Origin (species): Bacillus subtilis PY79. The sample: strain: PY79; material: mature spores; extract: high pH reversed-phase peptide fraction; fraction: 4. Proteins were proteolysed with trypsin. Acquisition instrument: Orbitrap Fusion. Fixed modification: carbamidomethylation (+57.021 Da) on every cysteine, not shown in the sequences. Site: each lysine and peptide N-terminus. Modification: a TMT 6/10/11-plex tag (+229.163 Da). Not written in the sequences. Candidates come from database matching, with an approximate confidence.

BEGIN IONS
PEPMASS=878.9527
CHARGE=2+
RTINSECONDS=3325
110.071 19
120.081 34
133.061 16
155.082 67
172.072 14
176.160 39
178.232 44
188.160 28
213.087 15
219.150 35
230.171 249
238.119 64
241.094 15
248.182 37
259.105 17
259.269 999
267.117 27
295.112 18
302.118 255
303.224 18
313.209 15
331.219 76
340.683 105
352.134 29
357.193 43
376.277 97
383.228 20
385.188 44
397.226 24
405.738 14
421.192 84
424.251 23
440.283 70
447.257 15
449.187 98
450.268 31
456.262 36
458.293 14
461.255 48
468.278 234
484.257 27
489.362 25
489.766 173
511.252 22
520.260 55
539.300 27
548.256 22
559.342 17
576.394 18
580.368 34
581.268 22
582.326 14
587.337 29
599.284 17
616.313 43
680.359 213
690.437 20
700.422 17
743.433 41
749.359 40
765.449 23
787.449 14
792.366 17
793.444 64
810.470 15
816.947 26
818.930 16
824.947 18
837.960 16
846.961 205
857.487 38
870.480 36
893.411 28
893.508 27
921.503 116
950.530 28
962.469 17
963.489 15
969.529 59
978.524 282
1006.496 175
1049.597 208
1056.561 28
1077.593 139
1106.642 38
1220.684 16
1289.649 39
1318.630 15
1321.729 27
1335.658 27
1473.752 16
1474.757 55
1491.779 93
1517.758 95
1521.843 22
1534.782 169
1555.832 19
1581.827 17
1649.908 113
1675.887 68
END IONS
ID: THPDLQGVPGM[Oxidation]FVN
Est. probability: 0.98
Modifications: oxidation on M11
Formula: C75[13C]4H122N19[15N]O23S
Error: +5.2 ppm
Explained intensity: 39%
Bond coverage: 8 of 13
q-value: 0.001
Species: Bacillus subtilis
Measured neutral mass: 1755.891 Da
Termini: one end was not made by the enzyme
Residues the ladder does not order: P3-D4, P9-V13
Fragment annotation: [(110.071, "H immonium"), (120.081, "F immonium"), (133.061, "y1"), (230.171, "intact tag"), (302.118, "internal PGM[Oxidation]"), (303.224, "a1"), (331.219, "b1"), (352.134, "internal GM[Oxidation]F"), (440.283, "a2"), (449.187, "internal PGM[Oxidation]F"), (450.268, "b2-H2O"), (468.278, "b2"), (489.766, "b7++"), (511.252, "internal PDLQG"), (539.300, "b8++"), (548.256, "internal PGM[Oxidation]FV"), (616.313, "y6-CH4SO"), (680.359, "b4"), (765.449, "a5"), (793.444, "b5"), (893.508, "a6"), (921.503, "b6"), (950.530, "a7"), (978.524, "b7"), (1049.597, "a8"), (1077.593, "b8")]